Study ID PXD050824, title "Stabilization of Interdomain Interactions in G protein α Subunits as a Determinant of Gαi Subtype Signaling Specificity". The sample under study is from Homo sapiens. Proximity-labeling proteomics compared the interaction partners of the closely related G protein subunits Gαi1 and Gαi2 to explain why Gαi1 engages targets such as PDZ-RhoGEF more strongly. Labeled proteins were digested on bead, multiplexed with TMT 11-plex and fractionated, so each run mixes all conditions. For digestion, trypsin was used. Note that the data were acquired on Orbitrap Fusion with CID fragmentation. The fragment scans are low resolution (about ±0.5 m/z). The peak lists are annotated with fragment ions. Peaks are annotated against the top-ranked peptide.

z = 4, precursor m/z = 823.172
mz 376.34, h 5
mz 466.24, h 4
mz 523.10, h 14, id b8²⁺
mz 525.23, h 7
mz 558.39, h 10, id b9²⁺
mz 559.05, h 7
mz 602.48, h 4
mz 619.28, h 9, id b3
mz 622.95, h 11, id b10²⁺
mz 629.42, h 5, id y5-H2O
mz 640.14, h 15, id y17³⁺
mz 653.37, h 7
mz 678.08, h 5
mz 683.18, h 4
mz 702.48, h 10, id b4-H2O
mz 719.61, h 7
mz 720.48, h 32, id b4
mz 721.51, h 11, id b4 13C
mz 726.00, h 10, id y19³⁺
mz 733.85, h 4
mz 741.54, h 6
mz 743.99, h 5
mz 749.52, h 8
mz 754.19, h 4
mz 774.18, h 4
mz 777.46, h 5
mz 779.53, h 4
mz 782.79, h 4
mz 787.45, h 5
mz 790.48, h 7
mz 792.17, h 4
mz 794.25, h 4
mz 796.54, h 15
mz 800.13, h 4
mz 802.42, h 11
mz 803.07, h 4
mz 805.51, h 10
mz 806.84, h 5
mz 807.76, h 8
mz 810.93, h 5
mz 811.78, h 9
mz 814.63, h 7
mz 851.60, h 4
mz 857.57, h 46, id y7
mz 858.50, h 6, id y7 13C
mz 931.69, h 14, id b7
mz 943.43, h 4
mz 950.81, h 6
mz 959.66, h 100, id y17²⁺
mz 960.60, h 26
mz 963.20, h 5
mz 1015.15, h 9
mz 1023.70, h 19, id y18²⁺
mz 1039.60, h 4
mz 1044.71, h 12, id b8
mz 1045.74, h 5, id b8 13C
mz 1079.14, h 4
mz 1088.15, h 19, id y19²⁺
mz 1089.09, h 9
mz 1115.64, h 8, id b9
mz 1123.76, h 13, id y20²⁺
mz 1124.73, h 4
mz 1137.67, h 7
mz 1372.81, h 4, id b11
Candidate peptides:
1) [+229.1629]-YILTPGGLAEQPGQAEHQPESPLNETQR (good)
Mods: a TMT 6/10/11-plex tag on the N-terminus
Explained intensity: 57%
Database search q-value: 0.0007
From protein: Tyrosine-protein kinase receptor TYRO3 (TYRO3, Q06418)
Protein's organism: Homo sapiens
Measured neutral mass: 3288.659 Da
Stretches of unproven order: Y1-L3, P5-G7, P12-S21, P22-R28